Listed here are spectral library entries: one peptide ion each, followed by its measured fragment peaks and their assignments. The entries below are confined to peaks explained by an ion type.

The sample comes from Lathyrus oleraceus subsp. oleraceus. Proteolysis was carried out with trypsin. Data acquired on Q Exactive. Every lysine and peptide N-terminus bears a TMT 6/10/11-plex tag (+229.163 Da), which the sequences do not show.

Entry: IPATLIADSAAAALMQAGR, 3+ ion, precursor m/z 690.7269
115.087 2 AA-CO internal
143.082 3 AA internal
157.134 2 IA-CO internal
158.093 5 y1-NH3
159.077 2 SA internal
169.097 3 PA internal
175.119 7 y1
185.129 4 IA internal
187.072 3 AD internal
215.114 3 y2-NH3
230.170 21 tag ion
232.140 4 y2
256.093 8 ADS-H2O internal
256.166 3 AAL internal
260.107 6 MQ internal
270.145 3 PAT internal
274.104 2 ADS internal
300.155 3 IAD internal
303.178 6 y3
315.259 8 a1
343.254 30 b1
414.209 3 y4-NH3
431.236 6 y4
511.344 7 b3
562.277 12 y5
584.396 2 a4
594.382 31 b4-H2O
612.392 45 b4
675.361 13 y6
697.482 6 a5
707.469 20 b5-H2O
725.477 100 b5
746.399 18 y7
817.436 20 y8
838.561 35 b6
888.472 20 y9
909.600 13 b7
959.511 6 y10
1024.626 2 b8
1046.540 5 y11
1161.569 4 y12
1164.689 2 b10-H2O
1232.605 3 y13
Match confidence: secure, 99%